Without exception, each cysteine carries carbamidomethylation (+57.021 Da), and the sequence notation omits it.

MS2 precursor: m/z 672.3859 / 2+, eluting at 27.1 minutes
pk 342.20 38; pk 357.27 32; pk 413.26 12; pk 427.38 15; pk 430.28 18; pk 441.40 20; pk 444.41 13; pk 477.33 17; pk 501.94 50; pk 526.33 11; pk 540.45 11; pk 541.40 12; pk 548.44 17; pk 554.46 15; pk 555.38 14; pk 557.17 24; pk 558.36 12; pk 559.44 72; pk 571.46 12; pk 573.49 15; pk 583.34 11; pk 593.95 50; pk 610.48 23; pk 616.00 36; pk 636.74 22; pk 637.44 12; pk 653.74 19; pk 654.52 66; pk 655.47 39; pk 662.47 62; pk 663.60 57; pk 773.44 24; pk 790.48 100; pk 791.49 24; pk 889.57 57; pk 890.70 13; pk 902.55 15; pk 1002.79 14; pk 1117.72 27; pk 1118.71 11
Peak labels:
477.33	y4
548.44	y5 +A
662.47	y6 +N
790.48	y7 +Q
889.57	y8 +V
1002.79	y9 +L
501.94	y9++
1117.72	y10 +D
559.44	y10++
616.00	y11++ +L
342.20	b3 +ILD
554.46	b5 +LV
773.44	y7-NH3
427.38	a4
791.49	y7 iso1
890.70	y8 iso1
1118.71	y10 iso1
Match: ILDLVQNASSRK
Confidence: 0.99
Next best: none close
Formula: C57H102N18O19
Theoretical neutral mass: 1342.7569 Da
Error: +0.3 ppm
Explained intensity: 53%
Cleavages seen: 8 of 11
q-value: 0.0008

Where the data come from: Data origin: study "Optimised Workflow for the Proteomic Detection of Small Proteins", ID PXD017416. The sample is from Bacillus subtilis subsp. subtilis str. 168. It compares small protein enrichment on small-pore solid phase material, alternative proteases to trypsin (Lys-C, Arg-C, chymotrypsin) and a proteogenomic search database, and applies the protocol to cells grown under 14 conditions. The sample: strain: 168 trp+; material: cells (intracellular proteins); extract: Lys-C digest; method: LTQ Orbitrap Elite, CID. Enzyme: trypsin. Fragmentation method: CID. Expect fragment mass errors of up to 0.5 m/z.